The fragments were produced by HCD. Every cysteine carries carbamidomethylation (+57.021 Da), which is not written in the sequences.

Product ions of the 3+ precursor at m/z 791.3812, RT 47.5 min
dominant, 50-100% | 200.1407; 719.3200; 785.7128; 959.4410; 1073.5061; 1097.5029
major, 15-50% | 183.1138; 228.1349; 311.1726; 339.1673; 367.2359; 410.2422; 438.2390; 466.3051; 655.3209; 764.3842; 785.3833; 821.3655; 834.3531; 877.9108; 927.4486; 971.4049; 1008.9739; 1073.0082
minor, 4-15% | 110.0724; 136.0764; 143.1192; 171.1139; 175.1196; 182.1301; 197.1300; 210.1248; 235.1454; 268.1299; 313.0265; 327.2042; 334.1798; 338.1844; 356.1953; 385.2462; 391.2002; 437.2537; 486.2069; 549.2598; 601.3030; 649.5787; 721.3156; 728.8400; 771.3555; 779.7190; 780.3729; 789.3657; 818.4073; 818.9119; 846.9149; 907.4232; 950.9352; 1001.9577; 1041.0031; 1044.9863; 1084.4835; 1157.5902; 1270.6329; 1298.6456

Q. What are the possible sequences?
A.
- QVGAVYLGEEELLHDPM[+15.9949]GQDR | confident, 99%

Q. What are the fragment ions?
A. prec-NH3 3+ 785.7128, y16 2+ 959.4410, y6 719.3200, a2 200.1407, y19 2+ 13C 1073.5061, y14 2+ 821.3655, b4-NH3 339.1673, prec-H2O 3+ 785.3833, y15 2+ 877.9108, b5-NH3 438.2390, y19 2+ 1073.0082, b2 228.1349, y8 971.4049, y6-CH4SO 655.3209, y7 834.3531, y17 2+ 1008.9739, y19-CH4SO 2+ 1041.0031, y1 175.1196, b4 356.1953, immonium Y 136.0764, y14-CH4SO 2+ 789.3657, y9 1084.4835, b4-H2O 338.1844, y8 2+ 486.2069, b15-H2O 2+ 818.4073, internal-VGAV 327.2042, b12-H2O 1270.6329, b3-NH3 268.1299, internal-AV 171.1139, b6-NH3 601.3030, internal-AV-CO 143.1192, immonium H 110.0724, internal-GAVY 391.2002, b2-H2O 210.1248, y16-NH3 2+ 950.9352, b5-H2O 437.2537, internal-AVY 334.1798

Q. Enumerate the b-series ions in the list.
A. b2 and b4.

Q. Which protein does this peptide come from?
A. Thioredoxin domain-containing protein 15 (TXNDC15, Q96J42), residues 53 to 73.

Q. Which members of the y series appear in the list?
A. y1, y6, y7, y8, y9, y14, y15, y16, y17 and y19.